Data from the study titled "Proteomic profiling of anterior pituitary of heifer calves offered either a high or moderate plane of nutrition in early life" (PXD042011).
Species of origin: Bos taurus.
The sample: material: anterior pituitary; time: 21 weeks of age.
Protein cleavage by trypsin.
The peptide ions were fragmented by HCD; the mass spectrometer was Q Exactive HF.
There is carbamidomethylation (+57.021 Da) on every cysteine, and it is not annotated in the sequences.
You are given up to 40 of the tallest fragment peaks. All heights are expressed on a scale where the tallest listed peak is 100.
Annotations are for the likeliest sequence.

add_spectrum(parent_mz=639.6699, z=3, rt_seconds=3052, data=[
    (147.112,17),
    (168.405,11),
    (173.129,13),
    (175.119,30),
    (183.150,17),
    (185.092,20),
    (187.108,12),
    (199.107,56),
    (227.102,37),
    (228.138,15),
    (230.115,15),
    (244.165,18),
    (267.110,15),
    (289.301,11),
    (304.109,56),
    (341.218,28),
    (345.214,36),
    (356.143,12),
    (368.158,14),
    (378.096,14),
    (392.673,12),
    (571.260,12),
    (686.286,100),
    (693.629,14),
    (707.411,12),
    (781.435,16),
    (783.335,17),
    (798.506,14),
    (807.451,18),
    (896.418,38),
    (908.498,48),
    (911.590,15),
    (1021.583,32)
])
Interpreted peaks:
147.112  y1
244.165  y2
341.218  y3
571.260  b5
686.286  b6
783.335  b7
807.451  y6
896.418  b8
908.498  y7
1021.583  y8
Proposed peptides: {"RQNGDDPLLTYRFPPK": 0.99}
Chemical formula: C86H133N25O25
Precursor mass error: -1.3 ppm
Share of listed intensity explained: 41%
Bond coverage: 9 of 15
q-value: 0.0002
From protein: Prelamin-A/C (LMNA, A0AAA9SIS5)
Residues: 471-486
Protein's organism: Bos taurus
Neutral mass: 1915.988 Da